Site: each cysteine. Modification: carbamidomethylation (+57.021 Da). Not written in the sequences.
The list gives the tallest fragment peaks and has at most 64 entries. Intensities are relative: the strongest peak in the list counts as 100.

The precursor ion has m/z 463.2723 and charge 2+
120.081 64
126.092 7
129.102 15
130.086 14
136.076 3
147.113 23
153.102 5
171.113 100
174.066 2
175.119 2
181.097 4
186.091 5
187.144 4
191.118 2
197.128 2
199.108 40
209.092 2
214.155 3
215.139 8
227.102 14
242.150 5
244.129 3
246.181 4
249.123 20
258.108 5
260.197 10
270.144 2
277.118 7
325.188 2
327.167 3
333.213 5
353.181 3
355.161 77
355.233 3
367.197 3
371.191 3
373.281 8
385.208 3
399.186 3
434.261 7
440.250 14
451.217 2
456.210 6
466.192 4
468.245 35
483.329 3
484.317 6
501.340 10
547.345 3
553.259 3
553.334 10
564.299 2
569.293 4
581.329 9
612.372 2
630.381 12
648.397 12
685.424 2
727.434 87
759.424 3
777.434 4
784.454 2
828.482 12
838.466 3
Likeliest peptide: PTPEQILK, very high, 99%
Mods: none
Formula: C42H72N10O13
Calculated monoisotopic mass: 924.5280 Da
Share of listed intensity explained: 69%
Backbone bonds with an ion: 7 of 7
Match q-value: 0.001
Protein match: ATP-dependent RNA helicase (LOC118269708, A0A9R0EBU7)
Protein positions: 2-9
What each peak is: y1-H2O (129.102) | y1-NH3 (130.086) | y1 (147.113) | a2 (171.113) | b2-H2O (181.097) | b2 (199.108) | int PE-H2O (209.092) | int QI-CO (214.155) | int PE (227.102) | int QI (242.150) | int EQ (258.108) | y2 (260.197) | int EQI-H2O (353.181) | int PEQ (355.161) | int QIL (355.233) | int EQI (371.191) | y3 (373.281) | int TPEQ (456.210) | int PEQI (468.245) | y4-H2O (483.329) | y4-NH3 (484.317) | y4 (501.340) | b5 (553.259) | int PEQIL (581.329) | y5-H2O (612.372) | y5 (630.381) | y6 (727.434) | y7 (828.482)

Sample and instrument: The study covers Spodoptera frugiperda and Trichoplusia ni. The sample: strain: Sf21; material: cells; extract: tryptic peptides, high pH reversed-phase prefractionated; method: MaxQuant Andromeda peak list, HCD FTMS. Proteins were proteolysed with trypsin. Note that fragments of known charge are reported as if singly charged.